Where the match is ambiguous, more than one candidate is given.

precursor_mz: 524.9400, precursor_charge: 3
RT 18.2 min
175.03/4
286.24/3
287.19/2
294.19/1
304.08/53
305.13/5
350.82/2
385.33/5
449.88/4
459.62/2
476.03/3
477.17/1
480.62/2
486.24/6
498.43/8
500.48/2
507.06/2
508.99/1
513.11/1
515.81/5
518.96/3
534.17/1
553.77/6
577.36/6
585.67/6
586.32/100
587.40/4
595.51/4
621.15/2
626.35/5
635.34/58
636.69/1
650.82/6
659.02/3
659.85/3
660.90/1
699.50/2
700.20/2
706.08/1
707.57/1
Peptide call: (tmt)-K(tmt)LS(ph)EASDER
Match confidence: almost certain, 99%
Mods: a TMT 6/10/11-plex tag on the N-terminus, a TMT 6/10/11-plex tag on K1 and phosphorylation on S3 | Chemical formula: C57[13C]8H112N15[15N]2O25P | Mass error: +1.3 ppm | Share of listed intensity explained: 74% | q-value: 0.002 | From protein: Protein FAM91A1 (Fam91a1, Q3UVG3) | Taxon: Mus musculus | Residues the ladder does not order: K1-E4, A5-D7
Peak labels: 175.03 is y(1), 304.08 is y(2), 577.36 is y(5), 498.43 is b(4)^2, 635.34 is b(7)^2, 385.33 is b(3)-H3PO4^2, 449.88 is b(4)-H3PO4^2, 586.32 is b(7)-H3PO4^2, 650.82 is b(8)-H3PO4^2

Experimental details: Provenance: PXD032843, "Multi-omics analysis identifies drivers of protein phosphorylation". Material from Mus musculus was analysed. Digest: trypsin. Peptides were fragmented with CID. MS2 resolution: low (0.5 m/z tolerance).